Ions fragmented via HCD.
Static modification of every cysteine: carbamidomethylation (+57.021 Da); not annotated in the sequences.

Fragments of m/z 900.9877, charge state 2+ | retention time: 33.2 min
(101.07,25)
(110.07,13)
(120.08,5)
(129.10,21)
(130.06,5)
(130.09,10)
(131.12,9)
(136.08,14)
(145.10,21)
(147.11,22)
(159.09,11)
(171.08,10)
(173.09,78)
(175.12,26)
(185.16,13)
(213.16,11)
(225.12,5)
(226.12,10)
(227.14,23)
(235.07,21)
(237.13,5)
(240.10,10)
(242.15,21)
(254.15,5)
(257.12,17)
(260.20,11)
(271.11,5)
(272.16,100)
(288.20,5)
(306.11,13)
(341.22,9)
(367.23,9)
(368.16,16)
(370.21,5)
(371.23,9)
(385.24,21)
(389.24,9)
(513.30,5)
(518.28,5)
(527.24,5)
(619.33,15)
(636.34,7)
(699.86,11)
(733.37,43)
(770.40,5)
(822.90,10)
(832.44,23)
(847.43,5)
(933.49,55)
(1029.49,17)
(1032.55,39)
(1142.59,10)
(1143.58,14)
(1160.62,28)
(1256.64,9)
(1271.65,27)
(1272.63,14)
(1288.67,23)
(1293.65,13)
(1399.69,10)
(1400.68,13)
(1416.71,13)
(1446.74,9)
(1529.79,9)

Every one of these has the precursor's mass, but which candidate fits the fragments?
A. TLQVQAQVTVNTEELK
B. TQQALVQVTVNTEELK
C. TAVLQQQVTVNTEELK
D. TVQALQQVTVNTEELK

The answer is C. Count of matched b and y ions: 10 for A, 10 for B, 17 for C and 12 for D.

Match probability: 99%
Identified fragments: 147.11 is y1; 260.20 is y2; 389.24 is y3; 518.28 is y4; 619.33 is y5; 733.37 is y6; 832.44 is y7; 933.49 is y8; 1032.55 is y9; 1160.62 is y10; 1288.67 is y11; 1416.71 is y12; 1529.79 is y13; 173.09 is b2; 272.16 is b3; 385.24 is b4; 513.30 is b5; 129.10 is y1-H2O; 130.09 is y1-NH3; 371.23 is y3-H2O; 1142.59 is y10-H2O; 1143.58 is y10-NH3; 1271.65 is y11-NH3; 1399.69 is y12-NH3; 699.86 is y12-H2O²⁺; 254.15 is b3-H2O; 367.23 is b4-H2O; 145.10 is a2; 185.16 is internal VL-CO; 213.16 is internal VL; 242.15 is internal LQ; 257.12 is internal QQ; 341.22 is internal VLQ; 370.21 is internal LQQ; 101.07 is immonium Q; 1400.68 is y12-NH3 isotope